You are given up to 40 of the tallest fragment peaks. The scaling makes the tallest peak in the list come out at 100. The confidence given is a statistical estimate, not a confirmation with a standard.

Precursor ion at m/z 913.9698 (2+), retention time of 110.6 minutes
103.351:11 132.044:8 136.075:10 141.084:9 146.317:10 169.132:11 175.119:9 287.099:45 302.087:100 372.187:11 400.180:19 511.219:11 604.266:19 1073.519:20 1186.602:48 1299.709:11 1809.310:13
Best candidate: DGNLQIIDQLIQADDR, high
Calculated monoisotopic mass: 1825.9170 Da
Explained intensity: 50%
Backbone bonds with an ion: 6 of 15
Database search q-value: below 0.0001
Peaks accounted for:
ion	m/z
y1	175.119
y5	604.266
y9	1073.519
y10	1186.602
b3	287.099
b4	400.180
b5-17	511.219
a4	372.187

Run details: Biological source: Arabidopsis thaliana. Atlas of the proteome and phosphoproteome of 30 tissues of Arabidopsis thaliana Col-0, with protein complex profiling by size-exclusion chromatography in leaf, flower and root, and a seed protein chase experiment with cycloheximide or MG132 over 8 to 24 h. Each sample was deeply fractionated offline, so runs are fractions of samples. Recorded for this sample: strain: Columbia-0; genotype: wild type. Cleaved with trypsin. Spectra were recorded on Q Exactive HF using HCD fragmentation.